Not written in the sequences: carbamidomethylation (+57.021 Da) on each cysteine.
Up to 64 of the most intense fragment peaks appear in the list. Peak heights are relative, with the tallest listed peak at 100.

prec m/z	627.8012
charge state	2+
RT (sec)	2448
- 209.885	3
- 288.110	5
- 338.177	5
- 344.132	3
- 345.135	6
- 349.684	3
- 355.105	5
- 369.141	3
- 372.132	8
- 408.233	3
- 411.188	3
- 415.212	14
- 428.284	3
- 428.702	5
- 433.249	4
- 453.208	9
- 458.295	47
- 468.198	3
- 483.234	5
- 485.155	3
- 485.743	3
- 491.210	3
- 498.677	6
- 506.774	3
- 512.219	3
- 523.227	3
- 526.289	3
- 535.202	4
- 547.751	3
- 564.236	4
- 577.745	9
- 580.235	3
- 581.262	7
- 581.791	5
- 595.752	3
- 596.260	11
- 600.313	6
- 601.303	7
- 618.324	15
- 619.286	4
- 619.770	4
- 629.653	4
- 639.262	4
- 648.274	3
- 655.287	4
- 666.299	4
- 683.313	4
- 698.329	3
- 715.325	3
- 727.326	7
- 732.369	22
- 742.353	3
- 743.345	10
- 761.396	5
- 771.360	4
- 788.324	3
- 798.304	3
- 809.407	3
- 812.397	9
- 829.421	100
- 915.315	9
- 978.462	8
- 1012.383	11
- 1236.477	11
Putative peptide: (pyro)-QQWPNCPTLK (good)
Mods: cyclisation to pyroglutamate on the N-terminus; Mass error: +1.2 ppm; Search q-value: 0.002; Neutral mass: 1253.588 Da
Matched peaks:
- int. PNC, 372.132
- y7^2, 415.212
- y4, 458.295
- b4, 523.227
- y5-18, 600.313
- y5-17, 601.303
- y5, 618.324
- prec-17^2, 619.286
- int. PNCPTL, 683.313
- y6, 732.369
- y7-17, 812.397
- y7, 829.421

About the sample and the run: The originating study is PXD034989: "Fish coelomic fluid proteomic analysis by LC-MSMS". Protease: trypsin. Instrument: timsTOF Pro.